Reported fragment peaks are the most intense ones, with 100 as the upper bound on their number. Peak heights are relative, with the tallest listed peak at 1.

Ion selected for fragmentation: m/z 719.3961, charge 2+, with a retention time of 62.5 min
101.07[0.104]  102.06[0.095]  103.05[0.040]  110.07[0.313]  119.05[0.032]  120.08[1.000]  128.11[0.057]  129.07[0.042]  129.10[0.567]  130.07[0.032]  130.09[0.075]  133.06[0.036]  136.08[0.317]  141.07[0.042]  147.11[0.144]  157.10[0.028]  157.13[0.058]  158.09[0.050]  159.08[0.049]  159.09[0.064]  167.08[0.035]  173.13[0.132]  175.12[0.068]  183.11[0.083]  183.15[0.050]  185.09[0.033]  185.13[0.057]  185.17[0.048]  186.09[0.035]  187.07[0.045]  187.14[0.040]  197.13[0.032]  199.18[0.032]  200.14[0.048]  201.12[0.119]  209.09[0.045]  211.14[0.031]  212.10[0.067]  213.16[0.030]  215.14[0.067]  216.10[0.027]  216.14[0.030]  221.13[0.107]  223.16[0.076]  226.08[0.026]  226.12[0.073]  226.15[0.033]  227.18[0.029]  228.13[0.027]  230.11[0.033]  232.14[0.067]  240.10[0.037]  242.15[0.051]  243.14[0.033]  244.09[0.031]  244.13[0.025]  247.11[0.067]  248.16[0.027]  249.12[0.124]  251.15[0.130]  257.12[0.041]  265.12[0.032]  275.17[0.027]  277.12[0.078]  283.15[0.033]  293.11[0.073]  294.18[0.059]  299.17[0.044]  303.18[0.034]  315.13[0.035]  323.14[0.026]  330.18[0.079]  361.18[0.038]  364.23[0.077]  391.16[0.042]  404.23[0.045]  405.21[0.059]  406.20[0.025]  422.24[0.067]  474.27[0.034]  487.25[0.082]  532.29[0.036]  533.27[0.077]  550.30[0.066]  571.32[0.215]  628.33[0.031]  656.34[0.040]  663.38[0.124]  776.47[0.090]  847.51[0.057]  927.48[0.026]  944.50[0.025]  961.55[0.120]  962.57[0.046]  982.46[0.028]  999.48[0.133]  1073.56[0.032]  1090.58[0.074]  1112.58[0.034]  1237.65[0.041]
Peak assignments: 147.11 = y1 +K, 294.18 = y2 +F, 422.24 = y3 +Q, 550.30 = y4 +Q, 663.38 = y5 +L, 776.47 = y6 +L, 847.51 = y7 +A, 961.55 = y8 +N, 1090.58 = y9 +E, 1237.65 = y10 +F, 201.12 = b2 +VT, 129.10 = y1-H2O, 130.09 = y1-NH3, 405.21 = y3-NH3, 532.29 = y4-H2O, 533.27 = y4-NH3, 1073.56 = y9-NH3, 183.11 = b2-H2O, 330.18 = b3-H2O, 173.13 = a2, 299.17 = internal NAL, 315.13 = internal ENA, 391.16 = internal FEN, 101.07 = immonium Q, 102.06 = immonium E, 120.08 = immonium F
Sequence: VTFENALLQQFK
ID confidence: confident, 99%
Formula: C67H104N16O19 | Mass error: +7.8 ppm | Intensity explained: 45% | Bond coverage: 10 of 11 | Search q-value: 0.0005 | Source protein: Nucleolar complex protein 3 (Noc3, Q9VI82) | Species: Drosophila melanogaster | Measured neutral mass: 1436.778 Da | Order not shown by the fragments: V1-T2

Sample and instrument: The sample material stems from Drosophila melanogaster. The sample: strain: w1118; material: ovary; genotype: wild type (control); time: 3-5 days old; treatment: Nxf3 immunoprecipitation; extract: anti-Nxf3 immunoprecipitate, on-bead trypsin digest. Digestion was done with trypsin. Mass spectrometer: Q Exactive HF. Fragmentation method: HCD.